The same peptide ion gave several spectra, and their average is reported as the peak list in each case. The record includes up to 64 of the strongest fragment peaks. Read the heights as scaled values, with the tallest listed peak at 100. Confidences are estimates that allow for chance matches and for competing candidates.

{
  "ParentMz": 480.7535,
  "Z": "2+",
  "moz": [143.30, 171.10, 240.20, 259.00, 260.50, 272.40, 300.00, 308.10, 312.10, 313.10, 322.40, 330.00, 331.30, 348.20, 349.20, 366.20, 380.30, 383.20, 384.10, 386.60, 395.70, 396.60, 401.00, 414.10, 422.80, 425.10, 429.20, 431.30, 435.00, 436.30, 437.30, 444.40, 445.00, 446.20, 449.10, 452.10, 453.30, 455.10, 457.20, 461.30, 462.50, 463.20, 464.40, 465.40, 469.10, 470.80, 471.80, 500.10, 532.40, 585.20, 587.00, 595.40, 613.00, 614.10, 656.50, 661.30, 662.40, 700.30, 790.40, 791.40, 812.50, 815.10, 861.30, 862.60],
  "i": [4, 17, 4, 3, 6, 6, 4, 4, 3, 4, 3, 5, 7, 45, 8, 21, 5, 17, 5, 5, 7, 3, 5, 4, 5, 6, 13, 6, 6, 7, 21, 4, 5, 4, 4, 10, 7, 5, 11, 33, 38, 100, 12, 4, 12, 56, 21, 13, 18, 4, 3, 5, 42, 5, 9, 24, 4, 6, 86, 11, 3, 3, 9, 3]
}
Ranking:
- VAEEAISNK, probability 99%
Modifications: none
Formula: C40H69N11O16
Calculated monoisotopic mass: 959.4924 Da
Bonds covered: 7 of 8
From protein: Protein NIF3 homolog (SPCC126.12, O94404)
Position in protein: 55-63
Assignments: 171.10 = b2+; 348.20 = y3+; 395.70 = y7++; 429.20 = b4+; 461.30 = y4+; 500.10 = b5+; 532.40 = y5+; 595.40 = b6-H2O+; 661.30 = y6+; 662.40 = y6+ M+1; 700.30 = b7+; 790.40 = y7+; 791.40 = y7+ M+1; 861.30 = y8+

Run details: Origin (species): Schizosaccharomyces pombe. Fragmentation used: CID. Fragment tolerance: 0.5 m/z.